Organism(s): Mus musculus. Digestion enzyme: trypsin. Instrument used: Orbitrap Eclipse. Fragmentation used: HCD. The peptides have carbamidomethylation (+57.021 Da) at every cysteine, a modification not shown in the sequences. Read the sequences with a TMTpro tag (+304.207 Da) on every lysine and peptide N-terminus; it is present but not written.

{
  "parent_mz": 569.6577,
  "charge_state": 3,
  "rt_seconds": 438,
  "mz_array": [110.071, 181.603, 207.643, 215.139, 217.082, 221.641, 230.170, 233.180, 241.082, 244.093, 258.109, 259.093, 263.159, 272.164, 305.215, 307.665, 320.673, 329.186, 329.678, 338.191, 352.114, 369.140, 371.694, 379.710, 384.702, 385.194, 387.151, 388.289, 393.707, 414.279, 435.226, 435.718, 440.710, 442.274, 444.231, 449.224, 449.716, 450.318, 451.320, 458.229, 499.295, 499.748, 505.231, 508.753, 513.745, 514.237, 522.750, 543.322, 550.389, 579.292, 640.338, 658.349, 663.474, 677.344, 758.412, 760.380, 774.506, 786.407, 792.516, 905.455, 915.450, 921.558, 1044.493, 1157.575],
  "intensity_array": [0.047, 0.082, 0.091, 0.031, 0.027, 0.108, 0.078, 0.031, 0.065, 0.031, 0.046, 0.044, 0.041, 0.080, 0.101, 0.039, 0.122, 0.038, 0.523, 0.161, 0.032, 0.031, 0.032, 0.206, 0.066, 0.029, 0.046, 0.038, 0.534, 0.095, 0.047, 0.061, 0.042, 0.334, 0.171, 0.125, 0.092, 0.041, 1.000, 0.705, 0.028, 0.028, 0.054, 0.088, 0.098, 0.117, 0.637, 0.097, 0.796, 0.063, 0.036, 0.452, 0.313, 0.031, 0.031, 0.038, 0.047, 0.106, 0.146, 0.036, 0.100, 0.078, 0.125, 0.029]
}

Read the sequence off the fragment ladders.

For the precursor at m/z 569.6577 in charge state 3+, the neutral mass is 1705.951 Da.

y ions in order from the C-terminus, measured from water plus a proton (19.018):
y1 451.320: +432.302 = K(+304.21)
y2 550.389: +99.069 = V
y3 663.474: +113.085 = L/I
y4 792.516: +129.042 = E
y5 921.558: +129.042 = E
Remaining mass between the last y ion and MH+: 785.40 = residues left unassigned

b series, N-terminal end first, starting from the mass of a proton (1.007):
b1 442.274: +441.267 = H with the terminal +304.21
b2 543.322: +101.048 = T
b3 658.349: +115.027 = D
b4 786.407: +128.058 = Q
b5 915.450: +129.043 = E
b6 1044.493: +129.043 = E
b7 1157.575: +113.082 = L/I
Gap between the last b ion and the whole peptide (MH+, less water): 531.37 = a gap that could be K(+304.21) + V

The matching sequence is HTDQEELVK, which has a calculated mass of 1705.950 Da. The steps do not tell L from I, so the letters chosen there are not shown by the ladders.

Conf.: 99%
Fragment ions:
110.071,imm. H
217.082,internal TD
221.641,b1^2
241.082,internal EE-H2O
244.093,internal DQ
258.109,internal QE
259.093,internal EE
263.159,b2-H2O^2
272.164,b2^2
305.215,tag ion
320.673,b3-H2O^2
329.678,b3^2
369.140,internal QEE-H2O
384.702,b4-H2O^2
385.194,b4-NH3^2
387.151,internal QEE
393.707,b4^2
414.279,a1
442.274,b1
449.224,b5-H2O^2
449.716,b5-NH3^2
451.320,y1
458.229,b5^2
513.745,b6-H2O^2
514.237,b6-NH3^2
522.750,b6^2
543.322,b2
550.389,y2
579.292,b7^2
640.338,b3-H2O
658.349,b3
663.474,y3
758.412,a4
774.506,y4-H2O
786.407,b4
792.516,y4
915.450,b5
921.558,y5
1044.493,b6
1157.575,b7